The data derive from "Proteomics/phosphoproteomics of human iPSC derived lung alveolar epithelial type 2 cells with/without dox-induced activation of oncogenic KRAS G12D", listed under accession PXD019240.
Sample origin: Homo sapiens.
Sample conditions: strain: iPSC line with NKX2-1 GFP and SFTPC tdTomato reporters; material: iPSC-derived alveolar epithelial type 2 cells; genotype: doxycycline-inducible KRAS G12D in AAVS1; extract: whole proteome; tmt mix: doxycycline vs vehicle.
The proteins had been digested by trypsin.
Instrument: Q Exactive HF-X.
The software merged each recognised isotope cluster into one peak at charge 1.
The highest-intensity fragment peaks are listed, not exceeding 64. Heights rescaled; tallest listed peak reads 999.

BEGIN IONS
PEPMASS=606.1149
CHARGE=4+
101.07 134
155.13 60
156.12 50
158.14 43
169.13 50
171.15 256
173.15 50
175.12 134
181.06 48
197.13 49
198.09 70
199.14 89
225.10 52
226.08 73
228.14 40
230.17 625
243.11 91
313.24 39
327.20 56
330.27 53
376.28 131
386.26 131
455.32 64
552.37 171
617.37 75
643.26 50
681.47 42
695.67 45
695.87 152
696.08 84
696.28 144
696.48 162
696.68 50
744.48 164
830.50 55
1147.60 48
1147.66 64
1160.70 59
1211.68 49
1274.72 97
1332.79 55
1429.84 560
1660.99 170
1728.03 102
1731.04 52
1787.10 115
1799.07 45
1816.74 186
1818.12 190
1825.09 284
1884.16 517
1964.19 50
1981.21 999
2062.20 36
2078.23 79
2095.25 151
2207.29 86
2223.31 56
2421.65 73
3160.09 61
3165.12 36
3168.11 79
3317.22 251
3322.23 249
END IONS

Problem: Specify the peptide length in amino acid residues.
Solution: Residues: 18.

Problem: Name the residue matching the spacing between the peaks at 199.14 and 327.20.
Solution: The interval measures 128.06 and matches glutamine (Q), residue mass 128.06.

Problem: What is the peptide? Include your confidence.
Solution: VVQNPPK(+229.16)PVMTTRPTAVK(+229.16)
Assignment confidence: 99%
Competing matches: nothing close

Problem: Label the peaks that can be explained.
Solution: 376.28: y(1) | 744.48: y(5) | 617.37: y(9)^2 | 1332.79: y(10) | 1429.84: y(11) | 1787.10: y(12) | 1884.16: y(13) | 1981.21: y(14) | 2095.25: y(15) | 2223.31: y(16) | 199.14: b(2) | 327.20: b(3) | 1964.19: y(14)-NH3 | 2078.23: y(15)-NH3 | 171.15: a(2) | 169.13: internal PV-CO | 197.13: internal PV | 228.14: internal VQ | 243.11: internal QN | 455.32: internal PK(+229.16) | 552.37: internal PPK(+229.16) | 101.07: imm Q | 230.17: tag ion